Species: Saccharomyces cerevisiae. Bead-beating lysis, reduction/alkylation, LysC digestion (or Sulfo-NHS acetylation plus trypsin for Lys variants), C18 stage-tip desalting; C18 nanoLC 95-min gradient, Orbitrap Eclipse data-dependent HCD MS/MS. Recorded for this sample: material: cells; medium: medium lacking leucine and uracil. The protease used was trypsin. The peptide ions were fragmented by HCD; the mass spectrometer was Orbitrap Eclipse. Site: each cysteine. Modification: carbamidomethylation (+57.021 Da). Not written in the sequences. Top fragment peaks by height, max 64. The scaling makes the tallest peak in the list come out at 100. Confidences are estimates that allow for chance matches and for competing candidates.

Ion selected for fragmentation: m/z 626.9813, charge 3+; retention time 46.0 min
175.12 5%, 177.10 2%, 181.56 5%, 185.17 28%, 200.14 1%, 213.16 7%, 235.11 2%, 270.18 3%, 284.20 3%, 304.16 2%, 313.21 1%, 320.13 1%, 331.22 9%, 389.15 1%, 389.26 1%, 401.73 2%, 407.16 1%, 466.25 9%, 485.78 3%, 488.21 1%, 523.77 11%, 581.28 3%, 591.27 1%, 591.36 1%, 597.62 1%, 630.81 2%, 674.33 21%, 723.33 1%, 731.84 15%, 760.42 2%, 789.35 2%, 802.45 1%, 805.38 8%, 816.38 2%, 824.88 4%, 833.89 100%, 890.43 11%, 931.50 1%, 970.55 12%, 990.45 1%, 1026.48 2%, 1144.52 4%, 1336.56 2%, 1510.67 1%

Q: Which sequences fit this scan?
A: VIGFDSVDDESK[Acetyl]VDRR (prob. 99%)

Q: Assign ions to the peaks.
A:
- 175.12: y1
- 185.17: a2
- 213.16: b2
- 270.18: b3
- 313.21: y2-18
- 320.13: internal GFD
- 331.22: y2
- 401.73: y6(2+)
- 407.16: internal GFDS
- 466.25: y7(2+)
- 523.77: y8(2+)
- 581.28: y9(2+)
- 630.81: y10(2+)
- 674.33: y11(2+)
- 723.33: y12-17(2+)
- 731.84: y12(2+)
- 802.45: y6
- 805.38: y13(2+)
- 824.88: y14-18(2+)
- 833.89: y14(2+)
- 890.43: y15(2+)
- 931.50: y7
- 1144.52: y9-17